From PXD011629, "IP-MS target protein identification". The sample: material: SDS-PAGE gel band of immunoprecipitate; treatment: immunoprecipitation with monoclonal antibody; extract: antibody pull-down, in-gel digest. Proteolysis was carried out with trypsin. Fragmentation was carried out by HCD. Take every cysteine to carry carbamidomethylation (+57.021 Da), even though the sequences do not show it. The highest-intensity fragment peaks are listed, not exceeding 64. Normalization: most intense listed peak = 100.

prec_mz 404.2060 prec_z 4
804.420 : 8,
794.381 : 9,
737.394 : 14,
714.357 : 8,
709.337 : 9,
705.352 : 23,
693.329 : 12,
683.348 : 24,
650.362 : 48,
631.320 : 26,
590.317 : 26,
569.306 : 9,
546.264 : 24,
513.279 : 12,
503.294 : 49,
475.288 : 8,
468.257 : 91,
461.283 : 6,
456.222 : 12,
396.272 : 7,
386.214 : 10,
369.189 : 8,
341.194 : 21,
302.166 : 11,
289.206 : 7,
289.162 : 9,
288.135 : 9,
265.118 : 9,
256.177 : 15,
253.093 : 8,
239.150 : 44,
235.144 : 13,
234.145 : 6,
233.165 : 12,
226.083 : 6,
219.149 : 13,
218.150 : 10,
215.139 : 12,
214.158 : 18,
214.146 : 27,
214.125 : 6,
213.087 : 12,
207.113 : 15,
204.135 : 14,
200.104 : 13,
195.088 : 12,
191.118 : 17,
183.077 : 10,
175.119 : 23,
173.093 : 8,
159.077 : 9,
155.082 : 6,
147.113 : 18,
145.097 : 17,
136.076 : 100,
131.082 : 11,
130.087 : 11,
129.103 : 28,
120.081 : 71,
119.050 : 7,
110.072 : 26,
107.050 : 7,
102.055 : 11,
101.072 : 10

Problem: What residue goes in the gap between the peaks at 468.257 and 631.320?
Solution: Gap: 163.063 | Match: tyrosine (Y) | Residue mass: 163.063

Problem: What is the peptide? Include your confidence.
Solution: VRPDYTAQNLDHGK
Reliability: 99%
Lower-ranked matches: none

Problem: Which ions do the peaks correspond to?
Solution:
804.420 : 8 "unknown",
794.381 : 9 "y7-NH3",
737.394 : 14 "unknown",
714.357 : 8 "b6-H2O",
709.337 : 9 "unknown",
705.352 : 23 "unknown",
693.329 : 12 "unknown",
683.348 : 24 "y6",
650.362 : 48 "unknown",
631.320 : 26 "b5",
590.317 : 26 "unknown",
569.306 : 9 "y5",
546.264 : 24 "unknown",
513.279 : 12 "unknown",
503.294 : 49 "unknown",
475.288 : 8 "unknown",
468.257 : 91 "b4",
461.283 : 6 "unknown",
456.222 : 12 "y4",
396.272 : 7 "unknown",
386.214 : 10 "unknown",
369.189 : 8 "RPD internal",
341.194 : 21 "y3",
302.166 : 11 "unknown",
289.206 : 7 "unknown",
289.162 : 9 "unknown",
288.135 : 9 "unknown",
265.118 : 9 "YT internal",
256.177 : 15 "b2",
253.093 : 8 "DH internal",
239.150 : 44 "b2-NH3",
235.144 : 13 "unknown",
234.145 : 6 "unknown",
233.165 : 12 "unknown",
226.083 : 6 "unknown",
219.149 : 13 "unknown",
218.150 : 10 "unknown",
215.139 : 12 "unknown",
214.158 : 18 "unknown",
214.146 : 27 "unknown",
214.125 : 6 "unknown",
213.087 : 12 "PD internal",
207.113 : 15 "unknown",
204.135 : 14 "y2",
200.104 : 13 "AQ internal",
195.088 : 12 "HG internal",
191.118 : 17 "unknown",
183.077 : 10 "unknown",
175.119 : 23 "unknown",
173.093 : 8 "TA internal",
159.077 : 9 "unknown",
155.082 : 6 "TA-H2O internal",
147.113 : 18 "y1",
145.097 : 17 "TA-CO internal",
136.076 : 100 "immonium Y",
131.082 : 11 "unknown",
130.087 : 11 "y1-NH3",
129.103 : 28 "y1-H2O",
120.081 : 71 "b2-NH3²⁺",
119.050 : 7 "unknown",
110.072 : 26 "immonium H",
107.050 : 7 "unknown",
102.055 : 11 "unknown",
101.072 : 10 "immonium Q"

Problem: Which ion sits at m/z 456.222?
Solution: The signal at m/z 456.222 corresponds to y4, namely the last 4 residues (DHGK), charge 1+.